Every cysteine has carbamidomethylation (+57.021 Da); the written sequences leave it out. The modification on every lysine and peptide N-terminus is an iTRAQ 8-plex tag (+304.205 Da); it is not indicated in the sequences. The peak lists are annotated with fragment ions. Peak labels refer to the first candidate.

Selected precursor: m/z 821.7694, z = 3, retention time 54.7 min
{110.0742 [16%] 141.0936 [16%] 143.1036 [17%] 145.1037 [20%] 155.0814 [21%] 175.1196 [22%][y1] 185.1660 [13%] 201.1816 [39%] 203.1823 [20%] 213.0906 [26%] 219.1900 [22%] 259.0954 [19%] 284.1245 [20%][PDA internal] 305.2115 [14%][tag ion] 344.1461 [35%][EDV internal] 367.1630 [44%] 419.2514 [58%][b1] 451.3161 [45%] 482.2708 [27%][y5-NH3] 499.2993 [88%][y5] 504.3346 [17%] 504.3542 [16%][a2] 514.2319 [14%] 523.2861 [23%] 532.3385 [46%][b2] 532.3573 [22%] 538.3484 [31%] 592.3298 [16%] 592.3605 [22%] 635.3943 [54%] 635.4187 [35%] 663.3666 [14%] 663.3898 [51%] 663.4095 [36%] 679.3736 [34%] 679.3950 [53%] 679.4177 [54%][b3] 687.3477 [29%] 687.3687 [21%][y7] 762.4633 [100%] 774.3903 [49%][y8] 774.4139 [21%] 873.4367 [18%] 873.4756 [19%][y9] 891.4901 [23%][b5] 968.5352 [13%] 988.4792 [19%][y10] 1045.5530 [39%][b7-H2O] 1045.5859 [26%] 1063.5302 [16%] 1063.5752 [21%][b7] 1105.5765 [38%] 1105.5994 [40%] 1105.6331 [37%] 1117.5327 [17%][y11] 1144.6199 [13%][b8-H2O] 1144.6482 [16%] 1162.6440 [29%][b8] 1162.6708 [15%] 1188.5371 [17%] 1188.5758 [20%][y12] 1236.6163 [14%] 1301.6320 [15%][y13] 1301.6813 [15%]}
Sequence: NIFPDATVIAEDVSGMPGLGR [0.99]
PTMs: only the fixed ones; Mass error: +3.3 ppm; Intensity explained: 36%; Observed mass: 2462.286 Da

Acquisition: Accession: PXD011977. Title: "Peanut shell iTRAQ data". Organism(s): Arachis hypogaea. Sample conditions: run type: fraction series; material: shell; extract: high-pH reversed-phase peptide fraction; itraq channels: mixed treatment conditions. Enzymatic digestion was performed using trypsin. Acquisition was done on TripleTOF 5600.